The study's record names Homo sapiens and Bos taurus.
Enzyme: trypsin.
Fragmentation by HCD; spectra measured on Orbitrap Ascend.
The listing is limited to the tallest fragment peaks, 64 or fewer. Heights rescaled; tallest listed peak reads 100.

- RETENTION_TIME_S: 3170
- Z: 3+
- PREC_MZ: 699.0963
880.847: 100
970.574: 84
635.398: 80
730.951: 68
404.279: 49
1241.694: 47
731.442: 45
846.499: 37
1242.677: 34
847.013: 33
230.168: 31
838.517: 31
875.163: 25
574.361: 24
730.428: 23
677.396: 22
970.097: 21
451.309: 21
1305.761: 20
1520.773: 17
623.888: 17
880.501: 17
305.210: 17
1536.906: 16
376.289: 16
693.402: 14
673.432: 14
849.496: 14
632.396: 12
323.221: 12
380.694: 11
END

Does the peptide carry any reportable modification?
Yes: a TMTpro tag on the N-terminus, a TMTpro tag on K4 and a TMTpro tag on K11.

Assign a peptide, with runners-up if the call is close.
[+304.2071]-VPVK[+304.2071]DVVDPSK[+304.2071] (prob. 99%)

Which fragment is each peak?
y3 635.398 | b8^2 730.951 | b1 404.279 | y10^2 846.499 | b5^2 574.361 | y1 451.309 | b6^2 623.888 | whole tag 305.210 | a1 376.289 | b7^2 673.432 | y5 849.496

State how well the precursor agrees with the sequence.
The error is -9.5 ppm, given a calculated m/z of 699.1030.

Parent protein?
Filamin-B (FLNB, O75369, Homo sapiens), residues 1413 to 1423; it is shared, with other genes numbering 1.

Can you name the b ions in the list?
b1, b5, b6, b7 and b8.

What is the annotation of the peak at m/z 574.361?
Peak at m/z 574.361, assigned b5^2: the first 5 residues (VPVKD), charge 2+.